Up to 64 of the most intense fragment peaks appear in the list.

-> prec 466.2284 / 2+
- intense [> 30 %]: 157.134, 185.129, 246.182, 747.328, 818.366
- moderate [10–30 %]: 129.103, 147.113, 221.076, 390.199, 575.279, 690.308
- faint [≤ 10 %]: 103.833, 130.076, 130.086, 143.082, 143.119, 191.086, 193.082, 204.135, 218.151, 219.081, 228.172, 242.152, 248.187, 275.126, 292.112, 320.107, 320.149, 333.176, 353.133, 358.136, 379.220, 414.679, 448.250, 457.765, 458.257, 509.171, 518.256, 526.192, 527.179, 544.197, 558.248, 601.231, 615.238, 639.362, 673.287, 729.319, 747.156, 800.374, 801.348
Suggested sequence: LAGN(deam)GQGEGK
P(correct): 0.99
Not ruled out: none
Modified residues: deamidation on N4
Cleavages seen: 9 of 9
Protein match: A-type ATP synthase subunit B (atpB, Q6LYE6)
Residues: 356-365
Taxon: Methanococcus maripaludis
Observed mass: 930.442 Da
Order taken from the database: none
Annotation:
- 147.113: y1
- 204.135: y2
- 333.176: y3
- 390.199: y4
- 518.256: y5
- 575.279: y6
- 690.308: y7
- 747.328: y8
- 818.366: y9
- 185.129: b2
- 242.152: b3
- 129.103: y1-H2O
- 130.086: y1-NH3
- 558.248: y6-NH3
- 673.287: y7-NH3
- 729.319: y8-H2O
- 157.134: a2
- 358.136: internal-GN(deam)GQ

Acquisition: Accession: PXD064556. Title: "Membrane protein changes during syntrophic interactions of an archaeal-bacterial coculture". The study covers Nitratidesulfovibrio vulgaris str. Hildenborough and Methanococcus maripaludis S2. Recorded for this sample: treatment: monoculture; material: whole cells; medium: CCMA medium, anaerobic, 37 °C; time: stationary phase. Cleaved with trypsin. The spectra come from Orbitrap Exploris 480, and fragmentation was by HCD.